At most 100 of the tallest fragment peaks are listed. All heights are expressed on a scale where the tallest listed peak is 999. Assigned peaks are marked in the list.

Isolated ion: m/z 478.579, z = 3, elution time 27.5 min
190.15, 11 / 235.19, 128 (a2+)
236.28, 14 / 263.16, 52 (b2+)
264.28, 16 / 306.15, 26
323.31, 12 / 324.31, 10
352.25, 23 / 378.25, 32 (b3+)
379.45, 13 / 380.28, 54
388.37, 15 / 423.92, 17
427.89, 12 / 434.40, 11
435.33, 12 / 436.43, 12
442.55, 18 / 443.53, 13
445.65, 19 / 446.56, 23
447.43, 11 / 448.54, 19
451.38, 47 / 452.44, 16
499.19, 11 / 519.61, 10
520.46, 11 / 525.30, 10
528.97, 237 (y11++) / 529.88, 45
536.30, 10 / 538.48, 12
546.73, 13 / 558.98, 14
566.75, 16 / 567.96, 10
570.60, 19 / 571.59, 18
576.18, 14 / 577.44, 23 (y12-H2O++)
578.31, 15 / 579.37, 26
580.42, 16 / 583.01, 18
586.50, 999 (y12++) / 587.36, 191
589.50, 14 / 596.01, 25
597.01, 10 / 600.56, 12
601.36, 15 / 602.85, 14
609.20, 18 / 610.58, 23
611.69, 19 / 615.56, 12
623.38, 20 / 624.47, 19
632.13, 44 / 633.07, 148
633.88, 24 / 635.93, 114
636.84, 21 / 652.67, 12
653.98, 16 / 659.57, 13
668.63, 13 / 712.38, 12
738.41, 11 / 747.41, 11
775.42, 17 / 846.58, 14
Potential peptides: {"YVDPLAGAADGKEK": "99%"}
Modifications: none | Calculated monoisotopic mass: 1432.7198 Da | Explained intensity: 48% | Backbone bonds with an ion: 2 of 13 | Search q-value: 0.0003 | Protein: Ankyrin repeat domain-containing protein 26 (ANKRD26, Q9UPS8) | Neutral mass: 1432.715 Da | Order not fixed by the main ion series: Y1-V2, P4-K14

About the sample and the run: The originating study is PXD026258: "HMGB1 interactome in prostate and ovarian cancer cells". Sample from Homo sapiens. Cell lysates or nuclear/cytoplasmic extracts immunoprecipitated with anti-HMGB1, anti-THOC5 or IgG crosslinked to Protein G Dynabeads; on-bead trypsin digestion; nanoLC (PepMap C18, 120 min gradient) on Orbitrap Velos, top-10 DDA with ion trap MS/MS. The sample: material: cancer cells. Protease: trypsin. Fragmentation was carried out by CID, with LTQ Orbitrap Velos as the instrument. Fragments were measured at unit resolution, so match them within 0.5 m/z.